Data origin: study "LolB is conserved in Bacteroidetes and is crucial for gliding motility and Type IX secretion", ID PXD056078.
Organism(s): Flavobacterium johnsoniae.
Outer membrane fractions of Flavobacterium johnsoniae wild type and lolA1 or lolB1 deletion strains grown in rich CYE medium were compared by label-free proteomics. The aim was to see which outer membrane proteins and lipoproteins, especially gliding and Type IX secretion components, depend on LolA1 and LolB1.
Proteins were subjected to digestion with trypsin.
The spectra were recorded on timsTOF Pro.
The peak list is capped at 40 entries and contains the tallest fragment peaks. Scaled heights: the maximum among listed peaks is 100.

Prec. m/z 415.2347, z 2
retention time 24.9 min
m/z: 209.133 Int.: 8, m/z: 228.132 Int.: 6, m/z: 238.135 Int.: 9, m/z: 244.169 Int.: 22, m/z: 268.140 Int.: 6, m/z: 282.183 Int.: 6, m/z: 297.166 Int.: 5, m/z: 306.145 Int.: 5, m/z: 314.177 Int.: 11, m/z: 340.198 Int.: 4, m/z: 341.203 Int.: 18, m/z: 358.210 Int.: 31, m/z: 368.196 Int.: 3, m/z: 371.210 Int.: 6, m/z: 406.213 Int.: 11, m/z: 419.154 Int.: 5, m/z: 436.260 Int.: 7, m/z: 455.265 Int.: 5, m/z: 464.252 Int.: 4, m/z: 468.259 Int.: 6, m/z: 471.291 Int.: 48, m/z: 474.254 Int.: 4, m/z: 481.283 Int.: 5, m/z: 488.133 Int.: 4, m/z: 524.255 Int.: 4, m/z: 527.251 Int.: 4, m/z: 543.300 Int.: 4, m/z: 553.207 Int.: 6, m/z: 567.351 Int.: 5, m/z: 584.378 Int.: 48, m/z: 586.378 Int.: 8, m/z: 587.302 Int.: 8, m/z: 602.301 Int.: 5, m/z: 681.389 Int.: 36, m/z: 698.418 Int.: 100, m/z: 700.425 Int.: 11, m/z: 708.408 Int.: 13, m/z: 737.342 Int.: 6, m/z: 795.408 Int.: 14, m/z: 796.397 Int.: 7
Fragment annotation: 244.169 is y(2) +PK, 358.210 is y(3) +N, 471.291 is y(4) +I, 584.378 is y(5) +L, 698.418 is y(6) +N, 340.198 is y(3)-H2O, 567.351 is y(5)-NH3, 681.389 is y(6)-NH3, 341.203 is y(6)-NH3++, 455.265 is internal NLIN
Rank 1: MNLINPK 99%
Mods: none; Elemental formula: C36H64N10O10S; Calculated monoisotopic mass: 828.4528 Da; Share of listed intensity explained: 61%; Bond coverage: 5 of 6; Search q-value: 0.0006; Source protein: Protein nucleotidyltransferase YdiU (ydiU, A5FG48)